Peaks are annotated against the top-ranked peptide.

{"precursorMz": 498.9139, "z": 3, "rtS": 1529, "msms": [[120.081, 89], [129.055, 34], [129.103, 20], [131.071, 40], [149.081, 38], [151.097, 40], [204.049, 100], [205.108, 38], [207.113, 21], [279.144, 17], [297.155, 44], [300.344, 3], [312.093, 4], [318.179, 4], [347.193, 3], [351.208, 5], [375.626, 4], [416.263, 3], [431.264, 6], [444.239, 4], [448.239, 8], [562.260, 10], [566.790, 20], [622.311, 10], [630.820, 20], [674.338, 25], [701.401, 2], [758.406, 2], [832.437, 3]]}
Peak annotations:
mz,ion
416.263,y3
701.401,y5
351.208,y5^2
444.239,y7^2
566.790,y10^2
630.820,y11^2
674.338,y12^2
622.311,y11-NH3^2
207.113,a2
120.081,immonium F
Candidates, best first: {"FSQGTSADREIQR": "very high"}
Mods: none; Elemental formula: C61H99N21O23; Calculated mass: 1493.7223 Da; Share of listed intensity explained: 32%; Source protein: 26S protease regulatory subunit 10B, putative (PF3D7_1306400, Q8IEQ1); Position in protein: 247-259; Organism: Plasmodium falciparum

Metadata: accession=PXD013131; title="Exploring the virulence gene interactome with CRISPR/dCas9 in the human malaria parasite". Derived from Plasmodium falciparum 3D7. The study identifies proteins associated with var virulence gene regulatory elements in Plasmodium falciparum by targeting a tagged, catalytically inactive Cas9 to var promoters or introns, cross-linking, and immunoprecipitating chromatin for label-free proteomics. A non-targeted dCas9 strain served as background control, with replicate immunoprecipitations per strain. Recorded for this sample: strain: 3D7. Enzymatic digestion was performed using trypsin. Fragment spectra were generated by HCD and measured on Q Exactive HF-X.